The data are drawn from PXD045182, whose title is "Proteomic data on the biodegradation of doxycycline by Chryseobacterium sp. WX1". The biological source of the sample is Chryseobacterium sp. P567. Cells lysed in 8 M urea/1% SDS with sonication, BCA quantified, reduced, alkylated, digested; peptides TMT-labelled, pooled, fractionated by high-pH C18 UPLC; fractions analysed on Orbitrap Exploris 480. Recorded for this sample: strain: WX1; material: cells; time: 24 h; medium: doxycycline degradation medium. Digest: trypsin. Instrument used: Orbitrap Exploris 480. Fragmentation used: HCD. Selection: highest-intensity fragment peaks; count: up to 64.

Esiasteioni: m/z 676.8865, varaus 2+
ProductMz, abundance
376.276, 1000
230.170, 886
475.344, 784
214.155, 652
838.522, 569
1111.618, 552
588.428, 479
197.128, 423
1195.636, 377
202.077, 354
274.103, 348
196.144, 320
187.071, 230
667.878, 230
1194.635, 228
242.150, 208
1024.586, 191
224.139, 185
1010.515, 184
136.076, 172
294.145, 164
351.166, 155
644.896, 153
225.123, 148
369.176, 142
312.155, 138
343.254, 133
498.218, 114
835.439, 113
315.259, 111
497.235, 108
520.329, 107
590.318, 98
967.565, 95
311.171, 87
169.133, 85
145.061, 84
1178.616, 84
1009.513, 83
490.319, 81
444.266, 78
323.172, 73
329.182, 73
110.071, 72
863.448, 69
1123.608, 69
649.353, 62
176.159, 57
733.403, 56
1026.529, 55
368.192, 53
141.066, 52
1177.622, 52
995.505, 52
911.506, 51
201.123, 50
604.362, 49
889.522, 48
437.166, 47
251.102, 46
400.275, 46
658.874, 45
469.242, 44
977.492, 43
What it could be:
* QLSGEYSLVK[TMT6plex], very high
Theoretical neutral mass: 1351.7550 Da
Precursor error: +2.5 ppm
Cleavages seen: 7 of 9
Measured neutral mass: 1351.758 Da
Order not shown by the fragments: Q1-L2, Y6-S7
Assignments: y1 (376.28), intact tag (230.17), y2 (475.34), a2 (214.16), y5 (838.52), y8 (1111.62), y3 (588.43), int SGE (274.10), int GE (187.07), p-H2O 2+ (667.88), b2 (242.15), y7 (1024.59), b2-H2O (224.14), immonium Y (136.08), b2-NH3 (225.12), b4-NH3 (369.18), b3-NH3 (312.16), b5-NH3 (498.22), b5-H2O (497.24), y6 (967.57), b3-H2O (311.17), int SG (145.06), b3 (329.18), b4-H2O (368.19), int LS (201.12), int SGEY (437.17), int YS (251.10), b9 (977.49)